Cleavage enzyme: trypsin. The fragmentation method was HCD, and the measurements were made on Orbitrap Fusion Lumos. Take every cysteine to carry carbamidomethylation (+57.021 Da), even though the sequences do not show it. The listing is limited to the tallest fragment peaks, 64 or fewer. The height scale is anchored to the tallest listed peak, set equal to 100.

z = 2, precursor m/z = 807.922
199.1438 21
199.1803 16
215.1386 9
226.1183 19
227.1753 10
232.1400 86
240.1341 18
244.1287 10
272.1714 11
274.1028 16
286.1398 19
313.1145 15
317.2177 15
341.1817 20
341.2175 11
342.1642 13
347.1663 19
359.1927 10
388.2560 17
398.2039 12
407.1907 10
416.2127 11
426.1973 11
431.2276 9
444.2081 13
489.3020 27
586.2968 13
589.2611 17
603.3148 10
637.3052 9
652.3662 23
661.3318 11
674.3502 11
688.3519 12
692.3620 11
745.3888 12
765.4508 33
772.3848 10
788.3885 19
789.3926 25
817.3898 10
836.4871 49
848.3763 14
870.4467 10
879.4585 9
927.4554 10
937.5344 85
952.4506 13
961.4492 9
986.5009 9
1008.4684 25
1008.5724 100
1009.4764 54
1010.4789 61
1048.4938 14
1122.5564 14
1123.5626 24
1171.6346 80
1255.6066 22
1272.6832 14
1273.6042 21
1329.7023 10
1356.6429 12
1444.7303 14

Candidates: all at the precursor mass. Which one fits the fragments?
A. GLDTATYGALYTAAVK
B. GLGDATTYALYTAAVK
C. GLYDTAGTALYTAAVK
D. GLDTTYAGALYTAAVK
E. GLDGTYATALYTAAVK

Candidate E, GLDGTYATALYTAAVK. Ion types: b and y; matched: 9 for A, 8 for B, 8 for C, 9 for D and 14 for E.

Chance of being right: 0.99
What each peak is:
- int(ATA-H2O), 226.1183
- int(ATA), 244.1287
- int(DGT), 274.1028
- b3, 286.1398
- y3, 317.2177
- y4, 388.2560
- int(YATA), 407.1907
- a5, 416.2127
- b5-H2O, 426.1973
- b5, 444.2081
- y5, 489.3020
- b6-H2O, 589.2611
- y6, 652.3662
- y7, 765.4508
- y8, 836.4871
- y9, 937.5344
- y10, 1008.5724
- y11, 1171.6346
- y12, 1272.6832
- y13, 1329.7023
- y14, 1444.7303